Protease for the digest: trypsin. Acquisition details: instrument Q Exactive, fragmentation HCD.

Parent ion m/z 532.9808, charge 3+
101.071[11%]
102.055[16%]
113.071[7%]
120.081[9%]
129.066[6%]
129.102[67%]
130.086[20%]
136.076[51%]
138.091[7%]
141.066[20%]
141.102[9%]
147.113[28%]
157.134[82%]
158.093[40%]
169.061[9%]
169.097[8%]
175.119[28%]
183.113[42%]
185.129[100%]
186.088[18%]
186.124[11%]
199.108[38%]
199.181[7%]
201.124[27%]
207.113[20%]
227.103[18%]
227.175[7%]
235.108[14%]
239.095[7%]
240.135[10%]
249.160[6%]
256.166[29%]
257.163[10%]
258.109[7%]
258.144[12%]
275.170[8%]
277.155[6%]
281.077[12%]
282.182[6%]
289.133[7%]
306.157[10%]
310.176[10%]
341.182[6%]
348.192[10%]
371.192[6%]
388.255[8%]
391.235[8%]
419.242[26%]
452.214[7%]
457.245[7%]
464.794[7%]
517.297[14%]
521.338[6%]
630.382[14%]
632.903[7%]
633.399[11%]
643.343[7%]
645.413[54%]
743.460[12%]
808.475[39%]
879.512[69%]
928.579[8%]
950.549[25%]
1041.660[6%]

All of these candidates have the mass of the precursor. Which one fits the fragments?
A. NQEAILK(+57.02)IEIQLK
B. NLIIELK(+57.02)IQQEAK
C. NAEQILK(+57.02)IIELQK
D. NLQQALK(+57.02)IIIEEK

Candidate C.

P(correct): 90%
Assigned peaks: Imm-Q = 101.071 | Imm-E = 102.055 | y(1)-H2O = 129.102 | y(1)-NH3 = 130.086 | y(2)++ = 138.091 | y(1) = 147.113 | a(2) = 158.093 | b(2)-NH3 = 169.061 | b(2) = 186.088 | y(2)-H2O = 257.163 | y(2)-NH3 = 258.144 | y(2) = 275.170 | int EQI = 371.192 | y(3) = 388.255 | y(7)++ = 464.794 | y(4) = 517.297 | y(8)++ = 521.338 | y(5) = 630.382 | y(10)-H2O++ = 632.903 | y(10)-NH3++ = 633.399 | y(6) = 743.460 | y(7) = 928.579 | y(8) = 1041.660